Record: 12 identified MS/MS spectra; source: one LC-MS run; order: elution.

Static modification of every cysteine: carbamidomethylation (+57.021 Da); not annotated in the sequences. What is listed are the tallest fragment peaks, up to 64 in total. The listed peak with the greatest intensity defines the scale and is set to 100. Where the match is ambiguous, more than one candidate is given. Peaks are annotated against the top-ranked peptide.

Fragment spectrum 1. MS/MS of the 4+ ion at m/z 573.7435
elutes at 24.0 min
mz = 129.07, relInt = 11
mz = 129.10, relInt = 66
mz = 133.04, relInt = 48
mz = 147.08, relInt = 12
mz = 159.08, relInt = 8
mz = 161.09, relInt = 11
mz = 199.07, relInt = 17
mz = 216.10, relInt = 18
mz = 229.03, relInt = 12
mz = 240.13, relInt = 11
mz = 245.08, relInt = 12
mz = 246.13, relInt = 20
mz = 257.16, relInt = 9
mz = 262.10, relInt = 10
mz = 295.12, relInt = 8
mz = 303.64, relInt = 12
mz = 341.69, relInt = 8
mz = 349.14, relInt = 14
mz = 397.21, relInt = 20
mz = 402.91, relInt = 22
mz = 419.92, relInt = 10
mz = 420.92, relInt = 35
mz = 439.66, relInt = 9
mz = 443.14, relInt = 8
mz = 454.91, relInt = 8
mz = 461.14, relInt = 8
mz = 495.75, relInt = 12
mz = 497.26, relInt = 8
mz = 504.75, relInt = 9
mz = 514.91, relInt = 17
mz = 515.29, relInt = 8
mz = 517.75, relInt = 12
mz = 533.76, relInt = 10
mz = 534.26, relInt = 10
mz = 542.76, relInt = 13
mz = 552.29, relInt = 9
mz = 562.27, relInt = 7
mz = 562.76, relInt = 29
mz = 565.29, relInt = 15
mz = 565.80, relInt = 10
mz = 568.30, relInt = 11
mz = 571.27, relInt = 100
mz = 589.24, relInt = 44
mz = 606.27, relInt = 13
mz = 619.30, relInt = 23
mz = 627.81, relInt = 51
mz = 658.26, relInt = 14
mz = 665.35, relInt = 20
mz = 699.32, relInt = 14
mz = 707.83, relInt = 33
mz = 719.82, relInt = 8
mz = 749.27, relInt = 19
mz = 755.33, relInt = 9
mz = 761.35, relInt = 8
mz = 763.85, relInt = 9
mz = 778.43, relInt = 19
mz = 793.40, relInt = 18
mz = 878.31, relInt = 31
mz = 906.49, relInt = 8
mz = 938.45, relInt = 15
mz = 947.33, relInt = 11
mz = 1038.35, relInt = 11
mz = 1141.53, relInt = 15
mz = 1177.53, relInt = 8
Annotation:
ion	m/z
immonium C(cam)	133.04
int. QS	216.10
b(2)-NH3	240.13
y(2)-NH3	245.08
b(2)	257.16
y(2)	262.10
b(5) 2+	295.12
y(3)	349.14
b(7) 2+	439.66
int. QGCD	461.14
y(10) 2+	542.76
y(11)-NH3 2+	562.76
y(11) 2+	571.27
b(5)	589.24
y(12)-NH3 2+	619.30
y(12) 2+	627.81
y(13)-NH3 2+	699.32
y(13) 2+	707.83
b(6)	749.27
b(7)	878.31
b(8)	1038.35
y(11)	1141.53
What it could be:
1) KQGCDCECLGGGRISHQSQD (good, 90%)

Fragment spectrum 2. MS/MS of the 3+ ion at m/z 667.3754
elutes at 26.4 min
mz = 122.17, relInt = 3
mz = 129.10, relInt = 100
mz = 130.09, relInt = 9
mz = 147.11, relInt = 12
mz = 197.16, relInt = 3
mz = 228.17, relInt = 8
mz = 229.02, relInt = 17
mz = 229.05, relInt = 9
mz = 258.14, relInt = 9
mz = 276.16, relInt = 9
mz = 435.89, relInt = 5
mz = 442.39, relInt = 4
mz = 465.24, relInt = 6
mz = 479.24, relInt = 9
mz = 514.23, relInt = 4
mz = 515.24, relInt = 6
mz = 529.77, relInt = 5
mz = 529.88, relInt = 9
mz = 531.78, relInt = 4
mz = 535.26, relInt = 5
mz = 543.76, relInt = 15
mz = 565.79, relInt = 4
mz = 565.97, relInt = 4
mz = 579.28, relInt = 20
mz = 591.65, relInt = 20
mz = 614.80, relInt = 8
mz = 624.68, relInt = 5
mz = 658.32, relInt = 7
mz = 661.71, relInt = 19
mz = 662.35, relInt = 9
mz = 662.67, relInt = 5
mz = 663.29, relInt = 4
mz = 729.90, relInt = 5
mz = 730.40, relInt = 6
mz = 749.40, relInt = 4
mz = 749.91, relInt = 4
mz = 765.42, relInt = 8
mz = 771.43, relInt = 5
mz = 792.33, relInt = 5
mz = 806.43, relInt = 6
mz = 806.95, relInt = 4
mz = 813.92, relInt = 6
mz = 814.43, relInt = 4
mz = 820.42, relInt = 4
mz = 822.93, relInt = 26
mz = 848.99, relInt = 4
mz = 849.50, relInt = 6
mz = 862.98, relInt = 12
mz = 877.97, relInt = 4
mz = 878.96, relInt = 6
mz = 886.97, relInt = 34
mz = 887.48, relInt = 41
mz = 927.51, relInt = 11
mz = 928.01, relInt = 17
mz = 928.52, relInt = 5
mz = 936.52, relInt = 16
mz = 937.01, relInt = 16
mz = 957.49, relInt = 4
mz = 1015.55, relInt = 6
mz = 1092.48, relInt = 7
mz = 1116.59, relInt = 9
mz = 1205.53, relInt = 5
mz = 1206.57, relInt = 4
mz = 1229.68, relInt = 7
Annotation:
ion	m/z
y(1)-H2O	129.10
y(1)-NH3	130.09
y(1)	147.11
b(2)	228.17
y(2)-H2O	258.14
y(2)	276.16
y(16) 3+	591.65
p-NH3 3+	661.71
y(13) 2+	729.90
y(13) 2+ iso1	730.40
y(14) 2+	765.42
b(7)	771.43
b(15) 2+	806.43
y(15)-H2O 2+	813.92
y(15)-NH3 2+	814.43
y(15) 2+	822.93
b(16) 2+	862.98
y(16)-H2O 2+	877.97
y(16) 2+	886.97
y(8)	887.48
b(17) 2+	927.51
y(17)-NH3 2+	928.01
y(17) 2+	936.52
y(9)	1015.55
y(10)	1116.59
y(11)	1229.68
What it could be:
1) KVKDATQITQGPRSTIEK (firm, 99%)

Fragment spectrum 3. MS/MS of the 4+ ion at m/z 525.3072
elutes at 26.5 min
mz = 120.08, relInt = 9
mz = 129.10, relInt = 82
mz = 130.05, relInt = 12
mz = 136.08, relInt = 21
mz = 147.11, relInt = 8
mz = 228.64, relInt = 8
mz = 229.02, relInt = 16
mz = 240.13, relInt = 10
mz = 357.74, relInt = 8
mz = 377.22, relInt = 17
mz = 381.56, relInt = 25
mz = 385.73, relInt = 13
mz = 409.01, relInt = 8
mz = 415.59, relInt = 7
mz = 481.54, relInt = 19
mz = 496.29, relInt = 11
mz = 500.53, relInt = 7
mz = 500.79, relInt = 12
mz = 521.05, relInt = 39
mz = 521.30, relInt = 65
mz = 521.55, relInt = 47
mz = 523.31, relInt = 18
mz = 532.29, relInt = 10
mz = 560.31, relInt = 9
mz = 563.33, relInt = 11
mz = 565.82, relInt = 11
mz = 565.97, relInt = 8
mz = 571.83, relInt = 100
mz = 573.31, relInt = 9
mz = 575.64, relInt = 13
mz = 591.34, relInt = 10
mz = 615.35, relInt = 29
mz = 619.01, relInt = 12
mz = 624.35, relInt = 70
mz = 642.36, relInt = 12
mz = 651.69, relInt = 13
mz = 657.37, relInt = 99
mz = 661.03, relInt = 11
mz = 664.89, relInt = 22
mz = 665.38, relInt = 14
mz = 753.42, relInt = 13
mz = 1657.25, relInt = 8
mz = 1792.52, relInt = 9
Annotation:
ion	m/z
y(6) 2+	357.74
b(7)-NH3 2+	377.22
y(10) 3+	381.56
b(7) 2+	385.73
p-NH3 4+	521.05
p-NH3 4+ iso1	521.30
p-NH3 4+ iso2	521.55
y(9) 2+	523.31
y(10)-NH3 2+	563.33
y(10) 2+	571.83
y(11) 2+	615.35
y(17) 3+	624.35
y(18) 3+	657.37
y(12) 2+	664.89
b(7)-NH3	753.42
What it could be:
1) KVIRSADVSPTTEGVKRRV (good, 90%)

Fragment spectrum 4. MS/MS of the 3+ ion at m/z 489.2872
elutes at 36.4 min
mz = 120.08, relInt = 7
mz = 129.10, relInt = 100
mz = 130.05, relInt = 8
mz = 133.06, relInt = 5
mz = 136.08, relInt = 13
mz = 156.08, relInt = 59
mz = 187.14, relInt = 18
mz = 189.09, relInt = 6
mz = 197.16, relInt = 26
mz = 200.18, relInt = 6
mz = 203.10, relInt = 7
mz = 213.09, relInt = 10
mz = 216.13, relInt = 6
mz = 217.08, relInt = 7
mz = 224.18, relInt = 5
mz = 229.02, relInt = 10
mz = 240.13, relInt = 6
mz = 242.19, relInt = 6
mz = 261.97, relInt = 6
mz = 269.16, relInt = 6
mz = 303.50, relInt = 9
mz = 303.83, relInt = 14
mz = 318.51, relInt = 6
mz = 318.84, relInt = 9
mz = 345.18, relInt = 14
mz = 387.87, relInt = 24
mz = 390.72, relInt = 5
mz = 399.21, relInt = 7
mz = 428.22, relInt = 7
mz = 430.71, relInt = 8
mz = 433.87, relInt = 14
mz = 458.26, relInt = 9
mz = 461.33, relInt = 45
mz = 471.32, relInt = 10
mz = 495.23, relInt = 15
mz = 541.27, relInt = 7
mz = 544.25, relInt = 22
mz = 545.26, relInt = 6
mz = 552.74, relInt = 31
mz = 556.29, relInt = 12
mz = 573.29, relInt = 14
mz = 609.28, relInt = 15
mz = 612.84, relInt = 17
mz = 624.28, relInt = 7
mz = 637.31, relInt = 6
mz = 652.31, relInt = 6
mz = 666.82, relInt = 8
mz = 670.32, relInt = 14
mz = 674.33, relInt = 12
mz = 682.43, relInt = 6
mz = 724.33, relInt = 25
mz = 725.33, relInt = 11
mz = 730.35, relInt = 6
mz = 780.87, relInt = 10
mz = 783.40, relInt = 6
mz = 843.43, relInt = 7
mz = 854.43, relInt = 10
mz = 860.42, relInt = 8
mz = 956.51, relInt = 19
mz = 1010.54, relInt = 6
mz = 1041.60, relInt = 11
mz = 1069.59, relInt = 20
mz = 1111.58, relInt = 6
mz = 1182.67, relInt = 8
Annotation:
ion	m/z
y(1)	156.08
b(2)-H2O	224.18
b(2)	242.19
y(2)	269.16
y(7) 2+	390.72
y(10) 2+	556.29
y(11) 2+	612.84
y(9)	1010.54
y(10)	1111.58
What it could be:
1) KILTTEGRNALIH (good, 90%)

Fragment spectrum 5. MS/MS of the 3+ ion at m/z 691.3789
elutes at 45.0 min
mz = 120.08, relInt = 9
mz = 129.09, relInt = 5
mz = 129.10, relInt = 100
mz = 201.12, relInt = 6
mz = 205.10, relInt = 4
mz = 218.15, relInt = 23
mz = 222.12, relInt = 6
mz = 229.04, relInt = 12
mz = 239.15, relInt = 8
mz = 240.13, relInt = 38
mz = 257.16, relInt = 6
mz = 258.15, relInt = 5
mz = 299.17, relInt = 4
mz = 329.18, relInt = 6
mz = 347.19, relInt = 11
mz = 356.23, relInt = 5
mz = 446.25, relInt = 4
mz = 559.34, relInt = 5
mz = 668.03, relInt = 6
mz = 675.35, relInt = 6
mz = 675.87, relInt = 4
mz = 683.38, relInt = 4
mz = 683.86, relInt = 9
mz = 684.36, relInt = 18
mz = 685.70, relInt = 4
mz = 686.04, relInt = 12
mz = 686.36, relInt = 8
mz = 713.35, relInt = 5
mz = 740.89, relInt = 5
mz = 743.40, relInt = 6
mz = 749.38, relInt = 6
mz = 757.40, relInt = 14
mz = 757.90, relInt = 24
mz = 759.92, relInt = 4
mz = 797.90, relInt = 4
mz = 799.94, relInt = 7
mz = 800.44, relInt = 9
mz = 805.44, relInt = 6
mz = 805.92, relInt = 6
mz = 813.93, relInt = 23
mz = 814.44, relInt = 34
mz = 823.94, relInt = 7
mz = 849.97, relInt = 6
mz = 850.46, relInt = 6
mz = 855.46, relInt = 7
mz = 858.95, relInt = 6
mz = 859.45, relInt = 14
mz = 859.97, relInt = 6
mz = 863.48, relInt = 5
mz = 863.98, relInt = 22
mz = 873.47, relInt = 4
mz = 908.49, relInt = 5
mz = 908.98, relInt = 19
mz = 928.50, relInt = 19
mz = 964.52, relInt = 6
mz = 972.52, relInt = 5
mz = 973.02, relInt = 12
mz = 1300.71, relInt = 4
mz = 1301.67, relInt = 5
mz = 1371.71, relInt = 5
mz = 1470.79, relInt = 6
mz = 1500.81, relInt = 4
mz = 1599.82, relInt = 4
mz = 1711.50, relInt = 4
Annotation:
ion	m/z
b(2)-H2O 2+	120.08
y(2)-NH3	201.12
y(2)	218.15
b(2)-H2O	239.15
b(2)-NH3	240.13
b(2)	257.16
int. QVA	299.17
y(3)-H2O	329.18
y(3)	347.19
b(3)	356.23
y(4)	446.25
y(5)	559.34
b(12)-NH3 2+	675.35
b(6)	683.38
b(12) 2+	683.86
p-NH3 3+	685.70
y(12)-H2O 2+	686.36
b(13) 2+	757.40
b(13) 2+ iso1	757.90
b(14)-NH3 2+	805.44
b(14) 2+	813.93
y(14)-H2O 2+	814.44
y(15) 2+	858.95
b(15) 2+	863.48
y(16) 2+	908.49
y(17) 2+	972.52
What it could be:
1) KQVAQQEAQRAQFLVEKA (firm, 99%)

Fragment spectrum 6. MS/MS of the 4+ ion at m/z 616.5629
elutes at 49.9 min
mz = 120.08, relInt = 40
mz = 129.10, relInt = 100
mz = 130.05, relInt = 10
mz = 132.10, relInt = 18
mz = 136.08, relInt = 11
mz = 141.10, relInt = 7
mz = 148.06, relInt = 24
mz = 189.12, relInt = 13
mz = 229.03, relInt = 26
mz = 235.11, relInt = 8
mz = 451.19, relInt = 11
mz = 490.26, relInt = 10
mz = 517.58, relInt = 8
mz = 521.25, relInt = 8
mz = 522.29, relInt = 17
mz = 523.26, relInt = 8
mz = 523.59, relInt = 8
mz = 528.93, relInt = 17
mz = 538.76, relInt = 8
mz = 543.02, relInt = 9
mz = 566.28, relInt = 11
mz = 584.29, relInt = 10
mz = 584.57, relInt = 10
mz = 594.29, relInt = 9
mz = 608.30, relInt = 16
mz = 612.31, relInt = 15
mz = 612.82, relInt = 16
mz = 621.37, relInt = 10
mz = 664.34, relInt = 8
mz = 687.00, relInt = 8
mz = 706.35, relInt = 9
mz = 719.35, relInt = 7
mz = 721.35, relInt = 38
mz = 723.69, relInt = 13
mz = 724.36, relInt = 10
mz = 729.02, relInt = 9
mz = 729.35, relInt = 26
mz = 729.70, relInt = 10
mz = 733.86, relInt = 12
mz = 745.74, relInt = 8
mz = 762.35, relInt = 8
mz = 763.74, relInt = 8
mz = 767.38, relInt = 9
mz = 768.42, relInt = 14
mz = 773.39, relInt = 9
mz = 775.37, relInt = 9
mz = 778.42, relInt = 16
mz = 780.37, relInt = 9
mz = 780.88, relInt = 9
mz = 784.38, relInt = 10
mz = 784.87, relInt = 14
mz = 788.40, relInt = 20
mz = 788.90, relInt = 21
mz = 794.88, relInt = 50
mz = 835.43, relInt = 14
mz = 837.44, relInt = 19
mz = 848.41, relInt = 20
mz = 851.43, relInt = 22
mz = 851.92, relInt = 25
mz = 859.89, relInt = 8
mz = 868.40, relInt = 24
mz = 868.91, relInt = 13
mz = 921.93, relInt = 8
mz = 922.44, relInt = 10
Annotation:
ion	m/z
immonium F	120.08
y(1)	132.10
y(8)-H2O 2+	490.26
y(4)	522.29
b(14) 3+	523.26
b(14) 3+ iso1	523.59
b(11) 2+	612.31
b(11) 2+ iso1	612.82
y(5)	621.37
b(19) 3+	729.02
b(13) 2+	733.86
y(6)	768.42
b(14)-H2O 2+	775.37
b(14) 2+	784.38
b(14) 2+ iso1	784.87
b(15) 2+	848.41
y(14)-H2O 2+	851.43
y(14)-NH3 2+	851.92
What it could be:
1) KEGTKEAHDRAENTQFVKDFL (good, 90%)

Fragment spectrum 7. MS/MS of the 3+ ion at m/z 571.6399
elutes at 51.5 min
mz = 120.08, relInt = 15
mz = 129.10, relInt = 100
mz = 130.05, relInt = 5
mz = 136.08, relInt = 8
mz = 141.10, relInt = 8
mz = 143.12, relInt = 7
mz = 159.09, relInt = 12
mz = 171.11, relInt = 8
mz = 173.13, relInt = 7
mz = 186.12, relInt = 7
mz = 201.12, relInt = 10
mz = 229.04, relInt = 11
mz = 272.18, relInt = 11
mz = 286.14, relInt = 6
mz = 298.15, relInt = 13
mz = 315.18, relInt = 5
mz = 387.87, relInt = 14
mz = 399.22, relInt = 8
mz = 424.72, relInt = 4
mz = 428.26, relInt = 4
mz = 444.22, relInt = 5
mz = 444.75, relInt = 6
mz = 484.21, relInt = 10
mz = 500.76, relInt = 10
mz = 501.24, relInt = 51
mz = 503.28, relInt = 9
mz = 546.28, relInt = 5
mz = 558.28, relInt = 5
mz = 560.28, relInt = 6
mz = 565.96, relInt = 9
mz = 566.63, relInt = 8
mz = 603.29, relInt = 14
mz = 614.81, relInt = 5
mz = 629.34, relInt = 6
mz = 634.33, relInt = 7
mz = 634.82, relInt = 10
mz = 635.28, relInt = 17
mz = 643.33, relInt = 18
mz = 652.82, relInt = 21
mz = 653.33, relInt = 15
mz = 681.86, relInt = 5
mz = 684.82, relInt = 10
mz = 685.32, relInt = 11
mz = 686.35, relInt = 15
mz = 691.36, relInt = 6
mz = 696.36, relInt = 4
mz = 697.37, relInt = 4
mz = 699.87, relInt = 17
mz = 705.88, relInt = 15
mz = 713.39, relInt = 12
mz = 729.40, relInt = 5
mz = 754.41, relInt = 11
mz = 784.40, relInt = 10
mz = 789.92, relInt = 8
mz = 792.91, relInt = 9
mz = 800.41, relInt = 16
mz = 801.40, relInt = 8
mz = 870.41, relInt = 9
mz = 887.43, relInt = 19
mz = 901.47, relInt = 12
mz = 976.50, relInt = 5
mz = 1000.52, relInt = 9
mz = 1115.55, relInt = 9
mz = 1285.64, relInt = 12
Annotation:
ion	m/z
int. IG-CO	143.12
immonium W	159.09
int. IG	171.11
int. LS-CO	173.13
int. GK	186.12
int. LS	201.12
int. GLD	286.14
b(2)-NH3	298.15
b(2)	315.18
int. IGLD	399.22
b(3)	428.26
y(8) 2+	444.22
y(4)-NH3	484.21
y(9) 2+	500.76
y(4)	501.24
y(10) 2+	558.28
p-NH3 3+	565.96
y(11) 2+	614.81
y(5)	629.34
y(12)-H2O 2+	634.33
y(12)-NH3 2+	634.82
y(12) 2+	643.33
y(6)	686.35
y(13)-NH3 2+	691.36
y(13) 2+	699.87
b(6)	713.39
y(14)-NH3 2+	784.40
y(14) 2+	792.91
y(7)	800.41
y(8)-NH3	870.41
y(8)	887.43
y(9)	1000.52
y(10)	1115.55
y(12)	1285.64
What it could be:
1) KWIGLDLSNGKPRDN (firm, 99%)

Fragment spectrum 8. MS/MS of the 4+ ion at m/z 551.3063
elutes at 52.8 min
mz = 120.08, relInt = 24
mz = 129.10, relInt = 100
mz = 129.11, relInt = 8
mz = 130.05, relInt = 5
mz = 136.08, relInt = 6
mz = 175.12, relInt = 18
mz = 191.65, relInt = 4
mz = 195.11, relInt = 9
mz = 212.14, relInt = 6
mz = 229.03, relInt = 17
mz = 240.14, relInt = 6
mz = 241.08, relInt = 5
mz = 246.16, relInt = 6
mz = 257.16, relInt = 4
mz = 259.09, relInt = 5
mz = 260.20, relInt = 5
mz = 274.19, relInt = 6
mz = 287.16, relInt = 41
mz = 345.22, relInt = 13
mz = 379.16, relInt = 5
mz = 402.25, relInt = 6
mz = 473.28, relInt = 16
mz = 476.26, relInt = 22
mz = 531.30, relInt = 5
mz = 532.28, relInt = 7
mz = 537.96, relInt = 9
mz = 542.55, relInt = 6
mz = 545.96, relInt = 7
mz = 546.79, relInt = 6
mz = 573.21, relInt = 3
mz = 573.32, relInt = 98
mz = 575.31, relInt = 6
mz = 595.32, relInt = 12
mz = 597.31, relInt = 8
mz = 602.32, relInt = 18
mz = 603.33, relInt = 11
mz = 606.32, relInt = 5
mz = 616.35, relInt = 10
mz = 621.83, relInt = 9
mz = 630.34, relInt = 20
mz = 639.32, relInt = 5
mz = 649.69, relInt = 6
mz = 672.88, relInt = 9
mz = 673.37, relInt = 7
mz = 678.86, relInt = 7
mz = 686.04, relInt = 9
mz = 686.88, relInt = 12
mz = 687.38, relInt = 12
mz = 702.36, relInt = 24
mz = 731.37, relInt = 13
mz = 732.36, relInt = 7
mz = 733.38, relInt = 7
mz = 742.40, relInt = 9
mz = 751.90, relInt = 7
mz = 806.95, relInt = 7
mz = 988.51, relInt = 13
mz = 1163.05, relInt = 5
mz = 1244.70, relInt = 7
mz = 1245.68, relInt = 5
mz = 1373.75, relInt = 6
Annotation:
ion	m/z
b(2)-H2O 2+	120.08
immonium R	129.11
immonium Y	136.08
y(1)	175.12
b(2)-NH3	240.14
y(2)	246.16
b(2)	257.16
y(5) 2+	287.16
y(3)	345.22
y(4)	476.26
y(5)	573.32
b(11)-NH3 2+	621.83
b(11) 2+	630.34
b(12) 2+	686.88
y(6)	702.36
b(14)-NH3 2+	806.95
What it could be:
1) KQEALVARYEALKEPMVAR (firm, 99%)

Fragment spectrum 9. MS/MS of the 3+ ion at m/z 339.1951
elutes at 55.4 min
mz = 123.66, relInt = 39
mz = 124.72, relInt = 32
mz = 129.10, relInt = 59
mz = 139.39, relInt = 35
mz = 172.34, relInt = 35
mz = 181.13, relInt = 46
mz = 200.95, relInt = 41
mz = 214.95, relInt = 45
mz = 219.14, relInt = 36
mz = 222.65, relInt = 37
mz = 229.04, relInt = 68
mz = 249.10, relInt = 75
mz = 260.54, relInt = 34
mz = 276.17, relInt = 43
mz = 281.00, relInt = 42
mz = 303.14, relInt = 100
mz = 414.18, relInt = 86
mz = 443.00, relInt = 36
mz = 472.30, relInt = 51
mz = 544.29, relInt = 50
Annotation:
ion	m/z
b(2)	276.17
y(2)	303.14
y(3)-NH3	414.18
b(4)	472.30
y(4)	544.29
What it could be:
1) KFPVIQHF (good, 90%)

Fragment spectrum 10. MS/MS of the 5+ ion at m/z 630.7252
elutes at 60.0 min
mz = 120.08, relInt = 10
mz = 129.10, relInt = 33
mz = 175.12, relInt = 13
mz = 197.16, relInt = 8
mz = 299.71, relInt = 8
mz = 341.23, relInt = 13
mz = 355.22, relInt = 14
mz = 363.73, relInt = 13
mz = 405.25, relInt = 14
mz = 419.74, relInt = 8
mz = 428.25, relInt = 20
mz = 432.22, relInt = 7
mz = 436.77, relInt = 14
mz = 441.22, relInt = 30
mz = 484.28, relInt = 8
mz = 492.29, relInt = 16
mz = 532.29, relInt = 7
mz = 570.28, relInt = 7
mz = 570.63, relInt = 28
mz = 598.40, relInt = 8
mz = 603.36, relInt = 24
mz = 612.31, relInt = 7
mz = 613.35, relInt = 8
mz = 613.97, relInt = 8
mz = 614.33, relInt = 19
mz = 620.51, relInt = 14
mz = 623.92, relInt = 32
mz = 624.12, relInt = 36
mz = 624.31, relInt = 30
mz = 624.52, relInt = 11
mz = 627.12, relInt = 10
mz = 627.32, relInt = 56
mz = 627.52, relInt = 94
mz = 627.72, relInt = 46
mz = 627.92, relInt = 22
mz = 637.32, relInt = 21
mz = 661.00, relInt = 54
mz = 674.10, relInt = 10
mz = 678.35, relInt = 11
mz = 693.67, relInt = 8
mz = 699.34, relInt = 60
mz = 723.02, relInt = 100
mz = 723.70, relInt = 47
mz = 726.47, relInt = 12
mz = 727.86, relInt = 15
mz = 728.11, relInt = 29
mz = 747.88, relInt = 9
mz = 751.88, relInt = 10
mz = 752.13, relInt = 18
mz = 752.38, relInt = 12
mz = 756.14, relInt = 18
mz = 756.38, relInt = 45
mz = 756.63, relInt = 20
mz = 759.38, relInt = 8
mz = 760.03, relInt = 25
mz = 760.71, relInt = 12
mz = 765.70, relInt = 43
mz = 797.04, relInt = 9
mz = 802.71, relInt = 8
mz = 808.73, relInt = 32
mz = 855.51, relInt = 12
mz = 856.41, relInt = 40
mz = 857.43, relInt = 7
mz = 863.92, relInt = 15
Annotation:
ion	m/z
y(1)	175.12
b(5) 2+	299.71
b(6)-NH3 2+	355.22
b(6) 2+	363.73
b(7)-NH3 2+	419.74
b(7) 2+	428.25
y(3)	441.22
b(8) 2+	492.29
y(14) 3+	570.63
b(5)	598.40
p-H2O 5+	627.12
p-NH3 5+	627.32
p-NH3 5+ iso1	627.52
p-NH3 5+ iso2	627.72
p-NH3 5+ iso3	627.92
y(16) 3+	637.32
y(17) 3+	661.00
y(18) 3+	699.34
y(19) 3+	723.02
b(6)	726.47
y(20) 3+	765.70
y(21) 3+	808.73
b(7)	855.51
What it could be:
1) KIRSLQEQADAAEERAGTLQRELDHER (good, 90%)

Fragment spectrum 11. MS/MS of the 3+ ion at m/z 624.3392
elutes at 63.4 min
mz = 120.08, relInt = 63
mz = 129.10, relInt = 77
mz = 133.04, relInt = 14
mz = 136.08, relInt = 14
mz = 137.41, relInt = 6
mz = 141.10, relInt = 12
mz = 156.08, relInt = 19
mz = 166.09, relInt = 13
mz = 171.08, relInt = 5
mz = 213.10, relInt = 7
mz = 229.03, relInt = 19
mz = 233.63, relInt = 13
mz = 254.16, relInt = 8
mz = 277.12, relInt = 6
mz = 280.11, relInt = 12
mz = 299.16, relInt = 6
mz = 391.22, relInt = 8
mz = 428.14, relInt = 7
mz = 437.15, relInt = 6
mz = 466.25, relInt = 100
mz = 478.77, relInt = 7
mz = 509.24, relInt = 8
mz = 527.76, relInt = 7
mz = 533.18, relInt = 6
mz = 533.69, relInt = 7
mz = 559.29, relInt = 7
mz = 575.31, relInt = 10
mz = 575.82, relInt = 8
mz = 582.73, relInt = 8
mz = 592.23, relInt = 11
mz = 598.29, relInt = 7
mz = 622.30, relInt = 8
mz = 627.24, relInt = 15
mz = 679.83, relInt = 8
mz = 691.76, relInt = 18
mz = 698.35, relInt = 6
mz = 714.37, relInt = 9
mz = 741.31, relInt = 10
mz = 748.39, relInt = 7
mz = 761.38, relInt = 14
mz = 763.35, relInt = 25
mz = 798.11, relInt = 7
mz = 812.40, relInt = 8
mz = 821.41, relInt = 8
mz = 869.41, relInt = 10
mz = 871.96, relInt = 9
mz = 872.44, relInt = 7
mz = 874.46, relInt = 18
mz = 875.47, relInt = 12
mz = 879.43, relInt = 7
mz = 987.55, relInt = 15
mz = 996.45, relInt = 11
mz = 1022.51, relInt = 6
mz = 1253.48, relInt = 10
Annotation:
ion	m/z
y(13) 2+	714.37
y(7)	761.38
y(16) 2+	871.96
y(8)	874.46
y(9)	987.55
What it could be:
1) KTTITMAHLLAAREDLS (good, 90%)

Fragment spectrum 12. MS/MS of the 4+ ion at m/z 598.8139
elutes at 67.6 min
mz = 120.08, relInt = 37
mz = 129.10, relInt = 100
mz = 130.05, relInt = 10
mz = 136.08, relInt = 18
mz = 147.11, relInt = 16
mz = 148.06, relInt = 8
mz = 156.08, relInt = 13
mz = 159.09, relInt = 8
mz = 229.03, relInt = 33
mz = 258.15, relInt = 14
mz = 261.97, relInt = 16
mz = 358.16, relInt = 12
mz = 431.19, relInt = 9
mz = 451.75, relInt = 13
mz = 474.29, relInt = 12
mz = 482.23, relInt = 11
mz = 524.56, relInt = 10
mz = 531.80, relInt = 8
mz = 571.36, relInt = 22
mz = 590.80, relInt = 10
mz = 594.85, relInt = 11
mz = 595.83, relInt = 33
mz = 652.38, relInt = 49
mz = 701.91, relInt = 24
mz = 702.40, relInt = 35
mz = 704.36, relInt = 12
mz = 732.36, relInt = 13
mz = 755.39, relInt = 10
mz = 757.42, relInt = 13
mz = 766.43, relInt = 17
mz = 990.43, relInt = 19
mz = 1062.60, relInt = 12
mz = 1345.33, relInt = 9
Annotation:
ion	m/z
immonium F	120.08
y(1)-H2O	129.10
y(1)	147.11
y(2)-H2O	258.15
b(7)-NH3 2+	358.16
b(8) 2+	431.19
y(8) 2+	474.29
y(9) 2+	531.80
y(10) 2+	595.83
y(11) 2+	652.38
y(12) 2+	701.91
y(12) 2+ iso1	702.40
a(7)	704.36
b(7)	732.36
y(20) 3+	755.39
y(13)-H2O 2+	757.42
y(13) 2+	766.43
b(9)	990.43
y(9)	1062.60
What it could be:
1) KTKGDSDEEVIQDGVRVFIEK (good, 90%)

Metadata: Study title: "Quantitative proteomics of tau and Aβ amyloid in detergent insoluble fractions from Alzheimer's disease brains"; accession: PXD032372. Sample origin: Homo sapiens. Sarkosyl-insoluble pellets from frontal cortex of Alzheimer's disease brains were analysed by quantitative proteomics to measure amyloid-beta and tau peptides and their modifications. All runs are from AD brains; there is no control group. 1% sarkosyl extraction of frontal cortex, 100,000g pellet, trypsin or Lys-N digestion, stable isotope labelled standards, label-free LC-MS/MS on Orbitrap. enzyme=Lys-N. MS2 spectra: HCD, acquired on Orbitrap Eclipse.